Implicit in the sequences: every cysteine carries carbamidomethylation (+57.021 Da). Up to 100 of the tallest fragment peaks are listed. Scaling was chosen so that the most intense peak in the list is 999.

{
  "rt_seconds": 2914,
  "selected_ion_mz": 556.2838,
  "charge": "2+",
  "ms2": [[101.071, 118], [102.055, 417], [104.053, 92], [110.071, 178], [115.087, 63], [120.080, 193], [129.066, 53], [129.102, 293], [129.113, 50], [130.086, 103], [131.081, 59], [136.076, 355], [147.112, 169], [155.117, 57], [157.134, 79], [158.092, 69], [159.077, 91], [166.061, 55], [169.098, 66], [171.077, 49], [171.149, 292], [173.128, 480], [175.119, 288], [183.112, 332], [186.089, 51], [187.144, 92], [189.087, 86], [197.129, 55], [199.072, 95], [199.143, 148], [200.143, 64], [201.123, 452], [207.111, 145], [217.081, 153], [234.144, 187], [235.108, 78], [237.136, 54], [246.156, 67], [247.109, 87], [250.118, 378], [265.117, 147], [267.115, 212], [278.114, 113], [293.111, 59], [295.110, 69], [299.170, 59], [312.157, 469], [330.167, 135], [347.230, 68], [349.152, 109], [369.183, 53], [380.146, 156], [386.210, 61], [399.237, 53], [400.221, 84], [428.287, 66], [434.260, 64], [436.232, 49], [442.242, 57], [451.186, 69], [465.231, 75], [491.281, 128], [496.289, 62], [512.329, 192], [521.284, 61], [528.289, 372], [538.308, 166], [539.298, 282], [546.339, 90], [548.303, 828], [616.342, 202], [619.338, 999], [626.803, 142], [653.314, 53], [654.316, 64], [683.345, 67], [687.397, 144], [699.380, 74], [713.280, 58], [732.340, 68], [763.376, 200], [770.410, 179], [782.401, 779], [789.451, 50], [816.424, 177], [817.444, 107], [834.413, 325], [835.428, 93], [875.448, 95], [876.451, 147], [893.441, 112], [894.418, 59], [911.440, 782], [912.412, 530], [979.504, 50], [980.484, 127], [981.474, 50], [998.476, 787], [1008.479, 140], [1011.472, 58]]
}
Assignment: LSEYAGGSLSK
Assignment confidence: 0.99
Runners-up: nothing close
Mods: none
Precursor error: -2.4 ppm
Matched intensity: 54%
Bond coverage: 10 of 10
Order taken from the database: none
Peak labels:
y1: 147.112
y2: 234.144
y3: 347.230
y4: 434.260
y5: 491.281
y6: 548.303
y7: 619.338
y8: 782.401
y9: 911.440
y10: 998.476
b2: 201.123
b3: 330.167
y1-H2O: 129.102
y1-NH3: 130.086
y5-H2O^2: 237.136
y9-H2O: 893.441
y9-NH3: 894.418
b2-H2O: 183.112
b3-H2O: 312.157
a2: 173.128
int. AG-CO: 101.071
int. AG: 129.066
int. AGG: 186.089
int. SE-CO: 189.087
int. SE-H2O: 199.072
int. YA-CO: 207.111
int. SE: 217.081
int. YA: 235.108
int. EY-CO: 265.117
int. EY: 293.111
int. YAGG: 349.152
int. SEY: 380.146
imm. E: 102.055
imm. Y: 136.076

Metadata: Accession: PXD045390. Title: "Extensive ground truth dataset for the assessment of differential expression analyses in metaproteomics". Digestion of the proteins employed trypsin. Run on Orbitrap Exploris 480, fragmented with HCD.